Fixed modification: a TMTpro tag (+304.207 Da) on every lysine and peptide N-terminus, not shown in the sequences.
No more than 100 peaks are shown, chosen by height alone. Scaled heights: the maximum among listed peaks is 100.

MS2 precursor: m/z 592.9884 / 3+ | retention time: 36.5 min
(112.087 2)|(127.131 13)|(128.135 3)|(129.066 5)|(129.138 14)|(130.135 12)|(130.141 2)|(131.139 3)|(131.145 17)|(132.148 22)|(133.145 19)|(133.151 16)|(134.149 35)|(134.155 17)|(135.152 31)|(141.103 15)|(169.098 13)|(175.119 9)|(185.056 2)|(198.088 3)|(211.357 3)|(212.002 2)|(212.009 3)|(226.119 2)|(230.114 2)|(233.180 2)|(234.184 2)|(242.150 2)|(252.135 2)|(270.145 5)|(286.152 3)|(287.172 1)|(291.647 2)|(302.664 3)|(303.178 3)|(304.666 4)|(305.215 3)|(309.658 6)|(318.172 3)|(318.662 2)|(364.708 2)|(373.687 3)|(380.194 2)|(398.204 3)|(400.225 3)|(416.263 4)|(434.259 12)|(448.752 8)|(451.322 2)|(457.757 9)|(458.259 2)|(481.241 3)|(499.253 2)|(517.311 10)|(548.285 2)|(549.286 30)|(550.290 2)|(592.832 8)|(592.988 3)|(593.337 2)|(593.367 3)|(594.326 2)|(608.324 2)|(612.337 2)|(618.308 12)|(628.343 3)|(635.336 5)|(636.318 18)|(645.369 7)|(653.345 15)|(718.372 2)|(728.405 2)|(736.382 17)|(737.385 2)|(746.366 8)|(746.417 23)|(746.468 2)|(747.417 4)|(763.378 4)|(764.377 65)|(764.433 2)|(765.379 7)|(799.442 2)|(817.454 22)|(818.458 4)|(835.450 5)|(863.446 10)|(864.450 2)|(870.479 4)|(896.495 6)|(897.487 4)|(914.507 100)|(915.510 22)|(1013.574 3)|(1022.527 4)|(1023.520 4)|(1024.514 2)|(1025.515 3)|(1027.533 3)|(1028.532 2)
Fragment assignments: 175.119 [y1 +R], 303.178 [y2 +Q], 416.263 [y3 +L], 517.311 [y4 +T], 645.369 [y5 +Q], 746.417 [y6 +T], 817.454 [y7 +A], 914.507 [y8 +P], 457.757 [y8^2], 1013.574 [y9 +V], 434.259 [b1 +E], 549.286 [b2 +D], 636.318 [b3 +S], 764.377 [b4 +Q], 863.446 [b5 +V], 286.152 [y2-NH3], 628.343 [y5-NH3], 728.405 [y6-H2O], 364.708 [y6-H2O^2], 799.442 [y7-H2O], 400.225 [y7-H2O^2], 896.495 [y8-H2O], 897.487 [y8-NH3], 448.752 [y8-H2O^2], 618.308 [b3-H2O], 746.366 [b4-H2O], 608.324 [a3], 736.382 [a4], 835.450 [a5], 592.988 [precursor^3], 141.103 [internal PA-CO], 169.098 [internal PA], 230.114 [internal TQ], 242.150 [internal LQ], 252.135 [internal PAT-H2O], 270.145 [internal PAT], 398.204 [internal PATQ], 499.253 [internal PATQT], 612.337 [internal PATQTL], 112.087 [immonium R-NH3], 305.215 [intact tag], 127.131 [reporter ion], 128.135 [reporter ion], 129.138 [reporter ion], 130.135 [reporter ion], 130.141 [reporter ion], 131.139 [reporter ion], 131.145 [reporter ion], 132.148 [reporter ion], 133.145 [reporter ion], 133.151 [reporter ion], 134.149 [reporter ion], 134.155 [reporter ion], 135.152 [reporter ion], 458.259 [y8^2 13C], 550.290 [b2 13C], 737.385 [a4 13C], 747.417 [y6 13C], 765.379 [b4 13C], 818.458 [y7 13C], 864.450 [b5 13C], 915.510 [y8 13C]
Likeliest peptide: EDSQVPATQTLQR (99%)
Precursor mass error: +5.4 ppm | Share of listed intensity explained: 85% | Order not shown by the fragments: none

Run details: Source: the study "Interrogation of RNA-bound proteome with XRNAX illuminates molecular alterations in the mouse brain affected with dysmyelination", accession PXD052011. The sample is from Mus musculus. Recorded for this sample: material: whole brain. Proteins were digested with trypsin. These are HCD spectra acquired on Q Exactive HF-X.